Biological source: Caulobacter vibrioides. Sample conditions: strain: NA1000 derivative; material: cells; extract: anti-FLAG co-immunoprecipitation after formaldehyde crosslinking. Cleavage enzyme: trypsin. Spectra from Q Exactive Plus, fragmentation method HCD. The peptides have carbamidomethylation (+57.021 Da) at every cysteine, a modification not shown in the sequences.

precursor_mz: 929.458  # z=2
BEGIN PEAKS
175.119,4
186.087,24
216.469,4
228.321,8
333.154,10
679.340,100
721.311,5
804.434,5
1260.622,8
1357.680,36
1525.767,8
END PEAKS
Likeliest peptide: ANFPAPPTEEASTAIWR [highly likely]
Molecular formula: C84H124N22O26 | Matched intensity: 92% | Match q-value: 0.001 | From protein: Soluble lytic murein transglycosylase SdpA (sdpA, A0A0H3C7P1) | Organism: Caulobacter vibrioides | Peptide ends: one end was not made by the enzyme | Order not fixed by the main ion series: A1-N2, P4-A5, P7-E10, A11-W16
Peaks accounted for:
y1	175.119
y7	804.434
y11	1260.622
y12	1357.680
y12++	679.340
y14	1525.767
b2	186.087
b3	333.154